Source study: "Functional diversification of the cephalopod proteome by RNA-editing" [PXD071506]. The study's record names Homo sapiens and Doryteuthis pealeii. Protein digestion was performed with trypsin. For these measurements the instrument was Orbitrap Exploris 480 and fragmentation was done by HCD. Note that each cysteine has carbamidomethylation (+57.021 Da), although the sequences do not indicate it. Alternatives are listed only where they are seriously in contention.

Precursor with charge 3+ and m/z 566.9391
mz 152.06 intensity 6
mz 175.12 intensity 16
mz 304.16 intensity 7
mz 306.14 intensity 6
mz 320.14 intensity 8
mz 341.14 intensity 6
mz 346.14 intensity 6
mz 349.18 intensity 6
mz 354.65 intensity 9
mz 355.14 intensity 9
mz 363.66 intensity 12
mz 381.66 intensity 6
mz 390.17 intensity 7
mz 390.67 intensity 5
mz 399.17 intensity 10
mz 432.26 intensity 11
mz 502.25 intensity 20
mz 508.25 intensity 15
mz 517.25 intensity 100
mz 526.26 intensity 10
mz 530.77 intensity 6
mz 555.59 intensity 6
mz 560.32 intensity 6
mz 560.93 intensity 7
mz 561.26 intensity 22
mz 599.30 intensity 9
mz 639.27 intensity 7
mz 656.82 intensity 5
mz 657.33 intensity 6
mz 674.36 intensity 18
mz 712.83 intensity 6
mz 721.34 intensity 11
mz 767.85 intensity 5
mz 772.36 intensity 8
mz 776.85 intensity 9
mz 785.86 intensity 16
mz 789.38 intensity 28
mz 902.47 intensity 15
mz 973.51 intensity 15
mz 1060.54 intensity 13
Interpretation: KEEDHSALDNQKER, very high, 99%
Modified residues: none
Molecular formula: C68H111N23O28
Calculated mass: 1697.7969 Da
Error: -0.8 ppm
Intensity explained: 61%
Protein match: Myosin heavy chain V (MyoV, Q9U487)
Position in protein: 1039-1052
Precursor neutral mass: 1697.795 Da
Residues the ladder does not order: none
Fragment annotation:
789.38: y6
561.26: p-NH3^3
674.36: y5
175.12: y1
785.86: y13^2
902.47: y7
973.51: y8
1060.54: y9
363.66: b6^2
432.26: y3
721.34: y12^2
399.17: b7^2
776.85: y13-H2O^2
599.30: y10^2
354.65: b6-H2O^2
355.14: b6-NH3^2
320.14: b5^2
772.36: y6-NH3
639.27: b5
304.16: y2
560.93: p-H2O^3
390.17: b7-H2O^2
657.33: y5-NH3
560.32: y4
530.77: y9^2
712.83: y12-NH3^2
390.67: b7-NH3^2
656.82: y11^2